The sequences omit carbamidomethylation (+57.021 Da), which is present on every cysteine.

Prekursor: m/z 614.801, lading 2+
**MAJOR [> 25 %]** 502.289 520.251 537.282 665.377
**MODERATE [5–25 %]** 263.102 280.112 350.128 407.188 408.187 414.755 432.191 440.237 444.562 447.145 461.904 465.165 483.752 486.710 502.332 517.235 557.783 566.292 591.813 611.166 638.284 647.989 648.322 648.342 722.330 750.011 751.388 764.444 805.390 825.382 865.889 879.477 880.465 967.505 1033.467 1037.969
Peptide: DFSDVKPQHR, 99%
Modifications: none
Share of listed intensity explained: 45%
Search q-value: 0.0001
Measured neutral mass: 1227.587 Da
Specificity: one end was not made by the enzyme
Order not fixed by the main ion series: D1-F2, Q8-R10
Labelled peaks: b2 (263.102), b3 (350.128), y3 (440.237), b4-H2O (447.145), b4 (465.165), y8²⁺ (483.752), y4-NH3 (520.251), y4 (537.282), y5-NH3 (648.342), y5 (665.377), y6 (764.444), y7 (879.477)

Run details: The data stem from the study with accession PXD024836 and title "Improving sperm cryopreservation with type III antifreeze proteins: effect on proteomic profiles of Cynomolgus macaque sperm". Sample details: organism: Macaca fascicularis; material: sperm. Protease: trypsin. Instrument | timsTOF Pro.